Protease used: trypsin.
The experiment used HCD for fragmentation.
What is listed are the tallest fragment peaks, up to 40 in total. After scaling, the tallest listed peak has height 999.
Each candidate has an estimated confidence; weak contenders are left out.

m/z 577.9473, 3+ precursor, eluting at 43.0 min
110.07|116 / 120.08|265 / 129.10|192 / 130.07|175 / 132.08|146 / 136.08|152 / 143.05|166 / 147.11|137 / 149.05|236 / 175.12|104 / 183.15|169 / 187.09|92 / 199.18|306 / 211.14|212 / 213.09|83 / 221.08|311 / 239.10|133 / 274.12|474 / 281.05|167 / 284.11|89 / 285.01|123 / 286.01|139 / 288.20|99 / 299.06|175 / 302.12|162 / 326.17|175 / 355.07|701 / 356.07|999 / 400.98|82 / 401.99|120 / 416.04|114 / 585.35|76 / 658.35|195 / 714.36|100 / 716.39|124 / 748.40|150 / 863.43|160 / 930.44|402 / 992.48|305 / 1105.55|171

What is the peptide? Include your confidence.
DWDPLIEDGSSNQKK
ID confidence: confident

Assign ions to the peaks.
a2 at 274.12 | y9 at 992.48 | y12(2+) at 658.35 | y1-H2O at 129.10 | DPL internal at 326.17 | y10 at 1105.55 | b2 at 302.12 | y8 at 863.43 | y7 at 748.40 | y1 at 147.11 | b2-H2O at 284.11

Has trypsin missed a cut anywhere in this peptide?
Missed cleavages: 1; C-terminal to K14.